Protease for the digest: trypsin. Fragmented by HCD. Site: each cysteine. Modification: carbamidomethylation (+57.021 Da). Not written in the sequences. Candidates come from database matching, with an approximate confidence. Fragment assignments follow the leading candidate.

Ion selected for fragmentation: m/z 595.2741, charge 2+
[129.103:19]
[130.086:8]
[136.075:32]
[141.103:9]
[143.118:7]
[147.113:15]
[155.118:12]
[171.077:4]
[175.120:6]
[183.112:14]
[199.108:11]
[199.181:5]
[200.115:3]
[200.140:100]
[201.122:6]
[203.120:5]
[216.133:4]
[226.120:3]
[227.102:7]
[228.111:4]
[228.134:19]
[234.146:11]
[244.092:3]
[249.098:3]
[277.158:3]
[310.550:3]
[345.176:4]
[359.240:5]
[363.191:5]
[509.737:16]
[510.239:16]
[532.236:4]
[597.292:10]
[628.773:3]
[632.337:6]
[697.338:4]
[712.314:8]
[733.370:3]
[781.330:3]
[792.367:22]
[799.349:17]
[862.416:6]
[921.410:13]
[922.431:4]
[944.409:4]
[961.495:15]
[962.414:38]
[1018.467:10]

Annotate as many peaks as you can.
147.11 -> y1 +K, 234.15 -> y2 +S, 363.19 -> y3 +E, 597.29 -> y5 +SF, 712.31 -> y6 +D, 799.35 -> y7 +S, 962.41 -> y8 +Y, 228.13 -> b2 +NI, 129.10 -> y1-H2O, 130.09 -> y1-NH3, 216.13 -> y2-H2O, 345.18 -> y3-H2O, 781.33 -> y7-H2O, 944.41 -> y8-H2O, 200.14 -> a2, 277.16 -> internal IY, 136.08 -> imm(Y)

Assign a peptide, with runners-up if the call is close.
NIYSDSFESK
Chance of being right: 0.99
Lower-ranked matches: none in contention

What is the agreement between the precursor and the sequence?
The theoretical m/z is 595.2722, which gives an error of +3.2 ppm.

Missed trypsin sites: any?
No.

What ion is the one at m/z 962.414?
m/z 962.414 = y8; the last 8 residues (YSDSFESK), charge 1+.